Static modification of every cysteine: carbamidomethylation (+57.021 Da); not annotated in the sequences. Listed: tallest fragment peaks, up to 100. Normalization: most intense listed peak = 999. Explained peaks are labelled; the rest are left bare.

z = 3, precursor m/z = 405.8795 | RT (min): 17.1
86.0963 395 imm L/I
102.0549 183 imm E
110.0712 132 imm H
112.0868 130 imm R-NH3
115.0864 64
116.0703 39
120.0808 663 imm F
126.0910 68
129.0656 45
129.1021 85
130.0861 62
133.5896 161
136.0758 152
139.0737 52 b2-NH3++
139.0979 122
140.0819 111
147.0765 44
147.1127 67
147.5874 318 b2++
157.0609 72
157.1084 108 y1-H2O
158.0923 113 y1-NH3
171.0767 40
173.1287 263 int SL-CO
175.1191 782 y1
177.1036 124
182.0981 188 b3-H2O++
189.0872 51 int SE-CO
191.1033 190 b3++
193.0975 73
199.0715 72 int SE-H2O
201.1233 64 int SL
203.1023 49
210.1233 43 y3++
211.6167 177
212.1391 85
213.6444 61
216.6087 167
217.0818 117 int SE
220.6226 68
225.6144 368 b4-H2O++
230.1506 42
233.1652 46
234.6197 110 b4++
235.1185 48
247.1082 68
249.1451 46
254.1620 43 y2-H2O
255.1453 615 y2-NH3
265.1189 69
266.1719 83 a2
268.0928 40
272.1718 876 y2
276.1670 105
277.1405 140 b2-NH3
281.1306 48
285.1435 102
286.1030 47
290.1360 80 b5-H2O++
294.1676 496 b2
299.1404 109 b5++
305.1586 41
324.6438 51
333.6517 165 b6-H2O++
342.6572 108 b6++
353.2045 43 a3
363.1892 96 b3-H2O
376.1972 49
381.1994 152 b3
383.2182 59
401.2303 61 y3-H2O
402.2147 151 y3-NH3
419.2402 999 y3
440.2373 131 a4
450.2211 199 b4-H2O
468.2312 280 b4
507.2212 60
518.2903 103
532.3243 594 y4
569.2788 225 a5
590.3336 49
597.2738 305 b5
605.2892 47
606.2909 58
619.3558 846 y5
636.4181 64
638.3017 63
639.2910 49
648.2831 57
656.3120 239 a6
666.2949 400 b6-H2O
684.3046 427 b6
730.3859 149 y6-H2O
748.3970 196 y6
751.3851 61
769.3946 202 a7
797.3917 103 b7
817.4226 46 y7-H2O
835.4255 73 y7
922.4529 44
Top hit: RHSSESLFPR (0.99)
Modified residues: none; Matched intensity: 79%; Bond coverage: 8 of 9; Precursor neutral mass: 1214.617 Da; Order not fixed by the main ion series: R1-H2

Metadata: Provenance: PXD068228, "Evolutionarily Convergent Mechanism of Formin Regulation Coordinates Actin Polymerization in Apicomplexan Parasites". The sample under study is from Toxoplasma gondii ME49. Recorded for this sample: strain: ME49; extract: in-gel tryptic digest. Digestion was done with trypsin. Measured on Orbitrap Eclipse.